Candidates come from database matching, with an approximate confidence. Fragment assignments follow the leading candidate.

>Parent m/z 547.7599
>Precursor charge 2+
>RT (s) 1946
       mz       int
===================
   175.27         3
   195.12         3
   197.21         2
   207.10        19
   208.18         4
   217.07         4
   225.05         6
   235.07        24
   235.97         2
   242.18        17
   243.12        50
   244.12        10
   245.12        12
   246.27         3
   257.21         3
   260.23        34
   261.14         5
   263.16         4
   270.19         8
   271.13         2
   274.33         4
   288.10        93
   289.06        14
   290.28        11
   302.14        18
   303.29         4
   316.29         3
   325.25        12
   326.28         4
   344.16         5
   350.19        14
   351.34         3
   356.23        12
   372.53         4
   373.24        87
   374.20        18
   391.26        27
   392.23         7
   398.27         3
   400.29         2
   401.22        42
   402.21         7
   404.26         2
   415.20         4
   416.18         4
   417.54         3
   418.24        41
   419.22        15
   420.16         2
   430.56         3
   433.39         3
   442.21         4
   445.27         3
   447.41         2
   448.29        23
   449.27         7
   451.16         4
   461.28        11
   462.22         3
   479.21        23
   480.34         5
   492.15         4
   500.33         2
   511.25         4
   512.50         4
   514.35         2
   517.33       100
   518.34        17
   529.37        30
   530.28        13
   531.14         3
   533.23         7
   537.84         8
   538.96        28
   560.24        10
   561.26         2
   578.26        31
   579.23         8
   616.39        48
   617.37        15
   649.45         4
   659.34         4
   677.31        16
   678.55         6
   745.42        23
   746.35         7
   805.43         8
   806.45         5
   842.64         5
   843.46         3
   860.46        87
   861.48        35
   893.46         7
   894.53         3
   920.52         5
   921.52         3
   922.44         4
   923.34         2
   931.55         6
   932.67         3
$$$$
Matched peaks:
ion	m/z
y1 +R	175.27
y3 +QD	418.24
y4 +V	517.33
y5 +V	616.39
y6 +E	745.42
y6++	373.24
y7 +D	860.46
y8 +A	931.55
b2 +YA	235.07
b3 +D	350.19
b4 +E	479.21
b5 +V	578.26
b6 +V	677.31
b7 +Q	805.43
b8 +D	920.52
y3-H2O	400.29
y3-NH3	401.22
b2-H2O	217.07
b4-H2O	461.28
b5-H2O	560.24
b6-H2O	659.34
a2	207.10
prec-H2O++	538.96
b3 M+1	351.34
y3-NH3 M+1	402.21
y3 M+1	419.22
b4-H2O M+1	462.22
b4 M+1	480.34
y4 M+1	518.34
b5-H2O M+1	561.26
b5 M+1	579.23
y5 M+1	617.37
y6 M+1	746.35
b7 M+1	806.45
y7 M+1	861.48
b8 M+1	921.52
y8 M+1	932.67
Proposed peptides:
* YADEVVQDR - almost certain
Theoretical neutral mass: 1093.5040 Da; Matched intensity: 57%; Protein match: Putative aminopeptidase FrvX (HNR31_000603, A0A7W0BYV3); Protein positions: 36-44; Neutral mass: 1093.505 Da; Stretches of unproven order: none

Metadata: Sampled organism(s): Thermaerobacillus caldiproteolyticus. Sample conditions: strain: 1A02591; material: culture supernatant (secretome); medium: casein medium (0.3% casein, 0.2% yeast extract, artificial seawater, pH 7.5); time: 12 h growth at 55°C; extract: TCA/acetone precipitated proteins, trypsin digest; genome: JAEILW000000000. Digestion: trypsin. Recorded with CID fragmentation (instrument: LTQ Orbitrap Elite). Fragment m/z values are accurate only to about 0.5.